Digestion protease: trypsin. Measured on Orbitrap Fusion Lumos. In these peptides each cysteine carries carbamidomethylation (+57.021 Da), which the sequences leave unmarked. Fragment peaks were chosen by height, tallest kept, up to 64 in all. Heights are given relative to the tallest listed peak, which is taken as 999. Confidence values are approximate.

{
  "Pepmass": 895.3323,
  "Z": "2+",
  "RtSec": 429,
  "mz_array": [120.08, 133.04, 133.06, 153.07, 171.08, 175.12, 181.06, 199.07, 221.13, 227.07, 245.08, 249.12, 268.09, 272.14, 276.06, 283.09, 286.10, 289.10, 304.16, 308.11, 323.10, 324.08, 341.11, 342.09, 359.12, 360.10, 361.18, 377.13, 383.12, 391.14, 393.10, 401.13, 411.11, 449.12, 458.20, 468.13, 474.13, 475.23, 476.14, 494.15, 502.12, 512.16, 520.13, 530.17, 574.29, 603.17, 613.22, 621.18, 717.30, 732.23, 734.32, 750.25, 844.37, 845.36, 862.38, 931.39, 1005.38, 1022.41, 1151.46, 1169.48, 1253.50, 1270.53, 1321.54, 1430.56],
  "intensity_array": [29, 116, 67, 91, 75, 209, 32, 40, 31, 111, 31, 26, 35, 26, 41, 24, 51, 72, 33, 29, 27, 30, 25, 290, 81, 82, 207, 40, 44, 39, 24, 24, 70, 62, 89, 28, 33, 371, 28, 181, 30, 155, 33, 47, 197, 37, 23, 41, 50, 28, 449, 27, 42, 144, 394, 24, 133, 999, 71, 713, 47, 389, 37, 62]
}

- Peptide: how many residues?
  A total of 14 residues.

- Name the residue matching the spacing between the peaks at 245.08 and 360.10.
  Observed difference: 115.02. Matching residue: aspartate (D). Residue mass: 115.03.

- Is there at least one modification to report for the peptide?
  No, none to report.

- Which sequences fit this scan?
  EDDCTFCQCVNGER 99%

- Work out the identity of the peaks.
  120.08 immonium F, 133.04 immonium C(cam), 175.12 y1, 221.13 internal TF-CO, 227.07 b2-H2O, 245.08 b2, 249.12 internal TF, 276.06 internal DC, 289.10 internal CQ, 304.16 y2, 308.11 internal FC, 342.09 b3-H2O, 360.10 b3, 361.18 y3, 449.12 internal CQC, 458.20 y4-NH3, 475.23 y4, 502.12 b4-H2O, 520.13 b4, 574.29 y5, 603.17 b5-H2O, 621.18 b5, 717.30 y6-NH3, 734.32 y6, 844.37 y7-H2O, 845.36 y7-NH3, 862.38 y7, 1005.38 y8-NH3, 1022.41 y8, 1151.46 y9-H2O, 1169.48 y9, 1253.50 y10-NH3, 1270.53 y10, 1430.56 y11

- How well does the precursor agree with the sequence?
  Compared with the calculated m/z (895.3324), the error amounts to -0.1 ppm.

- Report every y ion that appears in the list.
  y1, y2, y3, y4, y5, y6, y7, y8, y9, y10 and y11.

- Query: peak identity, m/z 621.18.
  What appears at m/z 621.18 is b5, namely the first 5 residues (EDDCT), charge 1+.

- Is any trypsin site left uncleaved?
  None were missed.